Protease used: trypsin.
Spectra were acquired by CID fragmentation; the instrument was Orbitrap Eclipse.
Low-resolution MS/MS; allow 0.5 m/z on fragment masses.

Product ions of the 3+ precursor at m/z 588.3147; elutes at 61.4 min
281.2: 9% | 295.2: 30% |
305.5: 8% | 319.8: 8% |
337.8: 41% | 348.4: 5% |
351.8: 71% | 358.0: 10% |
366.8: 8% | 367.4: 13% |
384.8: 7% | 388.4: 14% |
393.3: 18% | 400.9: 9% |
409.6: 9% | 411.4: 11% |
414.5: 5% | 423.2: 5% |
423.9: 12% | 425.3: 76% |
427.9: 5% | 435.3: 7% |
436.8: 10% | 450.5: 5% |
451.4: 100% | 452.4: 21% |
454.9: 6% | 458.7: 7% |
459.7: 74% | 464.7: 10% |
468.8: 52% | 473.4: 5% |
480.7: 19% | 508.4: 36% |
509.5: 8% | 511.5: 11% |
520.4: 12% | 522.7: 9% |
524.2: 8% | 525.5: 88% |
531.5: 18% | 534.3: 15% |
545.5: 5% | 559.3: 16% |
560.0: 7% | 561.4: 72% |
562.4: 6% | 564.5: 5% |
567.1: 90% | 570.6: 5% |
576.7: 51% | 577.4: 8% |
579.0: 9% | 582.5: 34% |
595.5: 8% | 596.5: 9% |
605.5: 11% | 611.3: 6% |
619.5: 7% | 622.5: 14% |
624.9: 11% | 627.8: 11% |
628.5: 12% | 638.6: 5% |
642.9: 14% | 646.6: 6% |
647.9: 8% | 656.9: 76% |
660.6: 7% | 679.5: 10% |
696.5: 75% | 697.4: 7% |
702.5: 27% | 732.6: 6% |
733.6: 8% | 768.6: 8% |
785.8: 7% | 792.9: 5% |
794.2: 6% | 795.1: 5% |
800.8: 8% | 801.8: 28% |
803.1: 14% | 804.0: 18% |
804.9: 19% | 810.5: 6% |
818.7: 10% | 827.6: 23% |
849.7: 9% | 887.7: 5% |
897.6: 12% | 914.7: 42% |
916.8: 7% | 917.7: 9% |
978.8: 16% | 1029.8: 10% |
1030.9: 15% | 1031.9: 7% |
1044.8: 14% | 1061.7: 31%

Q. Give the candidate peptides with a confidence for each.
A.
  (+304.21)-M(+15.99)HIFSMNMK(+304.21) (0.99)

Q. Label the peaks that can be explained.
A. 351.8 [b3++]; 414.5 [y4++]; 425.3 [b4++]; 451.4 [y1]; 468.8 [b5++]; 525.5 [b6-H2O++]; 531.5 [y6++]; 534.3 [b6++]; 561.4 [a2]; 564.5 [y2-H2O]; 582.5 [y2]; 679.5 [y3-NH3]; 696.5 [y3]; 697.4 [y3 isotope]; 702.5 [b3]; 810.5 [y4-NH3]; 827.6 [y4]; 849.7 [b4]; 897.6 [y5-NH3]; 914.7 [y5]; 1061.7 [y6]

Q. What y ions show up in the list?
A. y1, y2, y3, y4, y5 and y6.

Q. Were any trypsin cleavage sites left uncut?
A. No site was missed.